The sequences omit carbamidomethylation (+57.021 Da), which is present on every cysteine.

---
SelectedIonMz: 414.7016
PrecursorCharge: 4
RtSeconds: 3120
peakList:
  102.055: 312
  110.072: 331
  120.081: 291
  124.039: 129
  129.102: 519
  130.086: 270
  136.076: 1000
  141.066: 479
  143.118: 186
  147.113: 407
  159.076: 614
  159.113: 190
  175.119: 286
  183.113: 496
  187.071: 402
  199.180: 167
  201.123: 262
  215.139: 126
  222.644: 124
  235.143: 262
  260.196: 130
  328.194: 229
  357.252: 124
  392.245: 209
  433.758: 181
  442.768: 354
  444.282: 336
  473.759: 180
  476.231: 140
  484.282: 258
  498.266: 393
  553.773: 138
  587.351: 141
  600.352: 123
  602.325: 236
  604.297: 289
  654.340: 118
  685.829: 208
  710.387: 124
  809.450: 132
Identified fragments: 102.055 is imm E, 110.072 is imm H, 129.102 is y1-H2O, 130.086 is y1-NH3, 136.076 is imm Y, 147.113 is y1, 159.076 is a2, 183.113 is internal SL-H2O, 187.071 is b2, 201.123 is internal SL, 222.644 is y4 2+, 260.196 is y2, 444.282 is y4, 473.759 is y8 2+, 553.773 is y9 2+, 604.297 is y10 2+, 685.829 is y11 2+, 710.387 is y6, 809.450 is y7
Plausible peptides:
1. GEVYTCHVEHPSLK [0.99]
Mods: only the fixed ones
Chemical formula: C72H110N20O23S
Share of listed intensity explained: 58%
Cleavages seen: 10 of 13
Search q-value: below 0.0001
Neutral mass: 1654.777 Da

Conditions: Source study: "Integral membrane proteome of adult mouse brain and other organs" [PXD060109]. The sample was sourced from Mus musculus. Protein cleavage by trypsin.